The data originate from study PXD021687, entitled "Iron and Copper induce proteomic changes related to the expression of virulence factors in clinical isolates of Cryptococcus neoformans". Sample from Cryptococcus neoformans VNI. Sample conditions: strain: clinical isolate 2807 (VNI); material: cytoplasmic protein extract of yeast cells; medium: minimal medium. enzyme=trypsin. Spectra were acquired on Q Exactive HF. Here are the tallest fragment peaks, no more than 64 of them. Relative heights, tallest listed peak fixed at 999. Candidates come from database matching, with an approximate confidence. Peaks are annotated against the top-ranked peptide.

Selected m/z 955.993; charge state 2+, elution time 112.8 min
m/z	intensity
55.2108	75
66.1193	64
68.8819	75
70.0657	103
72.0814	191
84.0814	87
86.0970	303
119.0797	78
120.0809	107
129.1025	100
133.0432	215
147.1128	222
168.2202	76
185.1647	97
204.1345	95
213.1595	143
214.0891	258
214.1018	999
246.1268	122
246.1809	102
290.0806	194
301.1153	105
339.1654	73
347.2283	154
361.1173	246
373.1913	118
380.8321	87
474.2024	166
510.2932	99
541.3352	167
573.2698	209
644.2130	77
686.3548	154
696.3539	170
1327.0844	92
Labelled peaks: immonium V at 72.0814, immonium K-17 at 84.0814, immonium L/I at 86.0970, y1-18 at 129.1025, immonium C(cam) at 133.0432, y1 at 147.1128, a2 at 185.1647, b2 at 213.1595, y2 at 246.1809, y3 at 347.2283, internal C[Carbamidomethyl]EA at 361.1173, b3 at 373.1913, internal LC[Carbamidomethyl]EA at 474.2024, y4 at 510.2932, b5 at 573.2698, b6 at 686.3548, y6 at 696.3539
Peptide call: VLC[Carbamidomethyl]EALTSLDIGEYTVK
Conf.: 99%
Could also be: -
Modified residues: carbamidomethylation on C3 | Formula: C84H139N19O29S | Calculated mass: 1909.9707 Da | Matched intensity: 49% | Source protein: histidine--tRNA ligase (CNAG_01544, J9VYL9) | Location: 231-247 | Precursor neutral mass: 1909.971 Da | Residues whose order the peaks leave open: V1-L2, E4-A5, T7-I11, G12-E13